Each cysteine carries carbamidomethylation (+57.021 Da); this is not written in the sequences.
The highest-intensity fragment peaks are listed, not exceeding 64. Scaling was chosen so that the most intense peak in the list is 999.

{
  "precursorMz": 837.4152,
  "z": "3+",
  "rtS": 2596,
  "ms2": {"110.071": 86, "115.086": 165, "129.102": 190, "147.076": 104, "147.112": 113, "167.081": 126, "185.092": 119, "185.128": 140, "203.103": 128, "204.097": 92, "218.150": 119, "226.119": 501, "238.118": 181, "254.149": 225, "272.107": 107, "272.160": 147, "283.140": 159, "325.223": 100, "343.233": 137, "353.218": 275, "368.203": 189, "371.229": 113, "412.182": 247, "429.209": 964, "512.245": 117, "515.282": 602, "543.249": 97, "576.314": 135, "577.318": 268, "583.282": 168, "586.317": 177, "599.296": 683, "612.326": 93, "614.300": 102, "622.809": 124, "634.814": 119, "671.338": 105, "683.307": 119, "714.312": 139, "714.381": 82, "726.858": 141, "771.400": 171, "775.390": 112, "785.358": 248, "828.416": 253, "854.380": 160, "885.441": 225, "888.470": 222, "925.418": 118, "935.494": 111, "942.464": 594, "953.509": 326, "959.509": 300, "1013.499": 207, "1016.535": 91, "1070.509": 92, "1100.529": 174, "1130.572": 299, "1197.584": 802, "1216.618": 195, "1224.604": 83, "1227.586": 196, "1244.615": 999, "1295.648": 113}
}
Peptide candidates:
1) LASVPSGGGGVAMASAPSAGGGGGAAPAEAK: confident
Modifications: none; Calculated monoisotopic mass: 2509.2231 Da; Precursor error: +0.3 ppm; Explained intensity: 46%; Backbone bonds with an ion: 17 of 30; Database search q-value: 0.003; Source protein: BnaA04g15980D protein (BnaA04g15980D, A0A078GVP7); Protein positions: 62-92; Observed mass: 2509.224 Da; Stretches of unproven order: L1-A2, P5-A12, M13-S15, G24-A25, P27-E29
Matched peaks: {"y15": 1197.584, "y15^2+": 599.296, "y5": 515.282, "y12": 942.464, "b12": 953.509, "b4-H2O": 353.218, "y10": 828.416, "b3-H2O": 254.149, "y11": 885.441, "y13": 1013.499, "y1-H2O": 129.102, "y6": 586.317, "y14": 1100.529, "y9": 771.400, "b3": 272.160, "b2": 185.128, "a4": 343.233, "internal PS-H2O": 167.081, "internal PS": 185.092, "y16^2+": 634.814, "y2": 218.150, "b16-H2O": 1295.648, "y1": 147.112, "b4": 371.229, "b12-H2O": 935.494, "y27^2+": 1070.509, "b15-H2O": 1224.604, "y8": 714.381}

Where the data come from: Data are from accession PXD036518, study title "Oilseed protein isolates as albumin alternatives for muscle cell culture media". Enzymatic digestion was performed using trypsin. Acquisition: HCD on Orbitrap Exploris 480.